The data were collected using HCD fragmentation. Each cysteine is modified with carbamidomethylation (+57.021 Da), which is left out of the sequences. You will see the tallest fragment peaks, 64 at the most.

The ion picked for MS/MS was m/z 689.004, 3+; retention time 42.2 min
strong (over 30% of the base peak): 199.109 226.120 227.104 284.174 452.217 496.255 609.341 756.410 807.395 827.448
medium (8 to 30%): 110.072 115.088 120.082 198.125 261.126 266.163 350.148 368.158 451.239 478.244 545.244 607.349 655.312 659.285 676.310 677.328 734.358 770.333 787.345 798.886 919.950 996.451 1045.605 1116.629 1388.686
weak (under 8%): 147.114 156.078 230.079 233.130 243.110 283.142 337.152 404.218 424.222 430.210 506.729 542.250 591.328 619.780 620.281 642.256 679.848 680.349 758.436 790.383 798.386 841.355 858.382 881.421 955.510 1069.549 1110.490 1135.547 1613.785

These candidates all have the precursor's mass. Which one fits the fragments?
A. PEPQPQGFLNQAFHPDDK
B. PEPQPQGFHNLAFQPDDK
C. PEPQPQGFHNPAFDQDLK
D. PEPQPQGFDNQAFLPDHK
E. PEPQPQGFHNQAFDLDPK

Option D, PEPQPQGFDNQAFLPDHK.

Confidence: 99%
Peak assignments: 110.072 -> imm H, 120.082 -> imm F, 147.114 -> y1+, 198.125 -> int PQ-CO, 199.109 -> a2+, 226.120 -> int PQ, 227.104 -> b2+, 230.079 -> int DN, 243.110 -> int NQ, 266.163 -> y2-H2O+, 283.142 -> int PQG, 284.174 -> y2+, 350.148 -> int PDH, 424.222 -> a4+, 430.210 -> int PQGF, 452.217 -> b4+, 478.244 -> y4-H2O+, 496.255 -> y4+, 545.244 -> int PQGFD, 591.328 -> y5-H2O+, 609.341 -> y5+, 659.285 -> int PQGFDN, 677.328 -> b6+, 734.358 -> b7+, 756.410 -> y6+, 798.386 -> y14-H2O++, 798.886 -> y14-NH3++, 807.395 -> y14++, 827.448 -> y7+, 881.421 -> b8+, 919.950 -> y16++, 955.510 -> y8+, 996.451 -> b9+, 1069.549 -> y9+, 1110.490 -> b10+, 1613.785 -> y14+